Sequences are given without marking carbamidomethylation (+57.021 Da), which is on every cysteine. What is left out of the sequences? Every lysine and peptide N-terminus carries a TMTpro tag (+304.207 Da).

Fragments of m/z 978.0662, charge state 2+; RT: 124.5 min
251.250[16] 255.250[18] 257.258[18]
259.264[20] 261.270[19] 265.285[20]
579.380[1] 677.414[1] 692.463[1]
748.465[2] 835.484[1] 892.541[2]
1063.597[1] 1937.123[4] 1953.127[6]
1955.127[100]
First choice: SATLASIDAELQK
Confidence: very likely
Lower-ranked matches: none in contention
PTMs: only the fixed ones; Molecular formula: C73[13C]14H149N17[15N]4O28; Cleavages seen: 5 of 12; Observed mass: 1954.118 Da
Interpreted peaks: y2+ (579.380), b4+ (677.414), y3+ (692.463), b6+ (835.484), y5+ (892.541), b8+ (1063.597), p+ (1955.127)

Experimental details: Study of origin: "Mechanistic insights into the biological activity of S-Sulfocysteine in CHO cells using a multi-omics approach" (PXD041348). Material from Cricetulus griseus was analysed. Conditions of this sample: run type: fraction series; strain: CHO-K1 GS; material: cells; extract: tryptic peptides, high pH reversed-phase fraction; fraction: fraction 3. The digest was prepared with trypsin. Instrument used: timsTOF Pro.